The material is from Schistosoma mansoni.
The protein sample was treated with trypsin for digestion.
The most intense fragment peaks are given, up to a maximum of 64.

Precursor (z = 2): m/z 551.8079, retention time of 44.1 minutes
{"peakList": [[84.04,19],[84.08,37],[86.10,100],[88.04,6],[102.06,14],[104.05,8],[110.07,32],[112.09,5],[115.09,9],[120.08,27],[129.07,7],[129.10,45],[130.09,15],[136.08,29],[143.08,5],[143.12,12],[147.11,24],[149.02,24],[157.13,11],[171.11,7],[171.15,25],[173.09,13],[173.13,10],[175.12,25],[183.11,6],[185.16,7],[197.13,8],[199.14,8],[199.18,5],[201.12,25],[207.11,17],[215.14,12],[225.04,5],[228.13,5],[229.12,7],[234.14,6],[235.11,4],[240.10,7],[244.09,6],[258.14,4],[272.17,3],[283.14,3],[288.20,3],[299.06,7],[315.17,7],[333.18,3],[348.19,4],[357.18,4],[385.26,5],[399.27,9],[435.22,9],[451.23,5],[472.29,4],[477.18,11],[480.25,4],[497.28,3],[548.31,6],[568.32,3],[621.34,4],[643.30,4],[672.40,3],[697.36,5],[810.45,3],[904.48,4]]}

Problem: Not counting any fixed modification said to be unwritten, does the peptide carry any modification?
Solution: None.

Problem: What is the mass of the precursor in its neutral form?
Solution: 1101.601 Da, i.e. (m/z − 1.00728) × 2.

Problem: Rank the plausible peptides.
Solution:
1. VVENILSNSK	confident

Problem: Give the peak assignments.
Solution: 84.04 -> imm. E-18, 84.08 -> imm. K-17, 86.10 -> imm. L/I, 102.06 -> imm. E, 129.10 -> y1-18, 130.09 -> y1-17, 147.11 -> y1, 171.15 -> a2, 199.14 -> b2, 234.14 -> y2, 315.17 -> internal-LSN, 348.19 -> y3, 357.18 -> internal-ENI, 435.22 -> y4, 548.31 -> y5, 904.48 -> y8

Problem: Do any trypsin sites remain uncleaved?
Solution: It has none.